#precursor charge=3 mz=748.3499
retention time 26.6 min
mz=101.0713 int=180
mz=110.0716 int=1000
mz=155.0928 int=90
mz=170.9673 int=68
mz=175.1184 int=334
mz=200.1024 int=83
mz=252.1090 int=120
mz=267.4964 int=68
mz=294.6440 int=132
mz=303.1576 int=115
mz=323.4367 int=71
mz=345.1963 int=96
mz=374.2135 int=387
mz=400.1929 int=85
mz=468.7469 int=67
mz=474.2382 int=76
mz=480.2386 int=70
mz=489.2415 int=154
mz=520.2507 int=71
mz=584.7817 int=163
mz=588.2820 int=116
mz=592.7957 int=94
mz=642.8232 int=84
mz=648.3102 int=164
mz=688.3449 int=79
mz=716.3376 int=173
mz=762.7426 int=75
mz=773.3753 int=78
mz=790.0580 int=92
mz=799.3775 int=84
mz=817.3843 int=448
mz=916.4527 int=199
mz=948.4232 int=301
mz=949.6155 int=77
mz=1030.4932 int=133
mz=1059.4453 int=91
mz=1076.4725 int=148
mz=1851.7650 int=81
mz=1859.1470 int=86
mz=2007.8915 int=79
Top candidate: [TMT6plex]-DENQTVNHQMAQEDAQR
Probability: 0.98
Share of listed intensity explained: 71%
Bonds covered: 12 of 16
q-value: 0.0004
Taxon: Oryctolagus cuniculus
Fragment matches:
m/z 175.1184: y1
m/z 374.2135: y3
m/z 489.2415: y4
m/z 948.4232: y8
m/z 1076.4725: y9
m/z 345.1963: b1
m/z 474.2382: b2
m/z 588.2820: b3
m/z 716.3376: b4
m/z 817.3843: b5
m/z 916.4527: b6
m/z 1030.4932: b7
m/z 648.3102: b9 2+
m/z 1059.4453: y9-NH3
m/z 799.3775: b5-H2O
m/z 688.3449: a4
m/z 200.1024: internal-AQ
m/z 252.1090: internal-NH
m/z 101.0713: immonium Q
m/z 110.0716: immonium H

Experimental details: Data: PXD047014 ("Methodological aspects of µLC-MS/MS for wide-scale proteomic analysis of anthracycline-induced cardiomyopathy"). This one is from Oryctolagus cuniculus. Experimental condition: strain: New Zealand White; material: left ventricular myocardium; tmt channels: daunorubicin-treated and saline control, 3 animals each. Protein digestion was performed with trypsin. Instrument = Q Exactive; fragmentation = HCD.